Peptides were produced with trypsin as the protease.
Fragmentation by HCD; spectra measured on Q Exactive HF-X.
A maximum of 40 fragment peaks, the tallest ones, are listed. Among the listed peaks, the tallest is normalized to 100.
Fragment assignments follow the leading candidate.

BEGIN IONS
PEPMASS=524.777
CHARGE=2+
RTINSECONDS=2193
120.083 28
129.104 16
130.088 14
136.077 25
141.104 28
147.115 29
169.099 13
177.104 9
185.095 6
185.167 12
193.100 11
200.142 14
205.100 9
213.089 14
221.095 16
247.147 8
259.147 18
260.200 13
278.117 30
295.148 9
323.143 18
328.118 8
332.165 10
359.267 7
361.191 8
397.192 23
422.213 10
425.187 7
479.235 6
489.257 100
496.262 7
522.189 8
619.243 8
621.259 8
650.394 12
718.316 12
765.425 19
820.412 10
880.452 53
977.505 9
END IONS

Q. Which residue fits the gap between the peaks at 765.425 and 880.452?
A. The step is 115.027; aspartate (D) has residue mass 115.027 and matches it.

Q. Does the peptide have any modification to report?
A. None.

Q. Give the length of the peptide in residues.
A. 9 residues.

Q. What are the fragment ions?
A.
y1	147.115
y2	260.200
y3	359.267
y5	650.394
y6	765.425
y7	880.452
y8	977.505
y8^2	489.257
b2	169.099
y1-H2O	129.104
y1-NH3	130.088
a2	141.104
int. PD-CO	185.095
int. PD	213.089
int. PDD	328.118
int. DDYQ	522.189
int. PDDYQ	619.243
int. PDDYQV	718.316
imm Y	136.077

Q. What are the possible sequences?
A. APDDYQVIK
Confidence: 99%
Alternatives: none found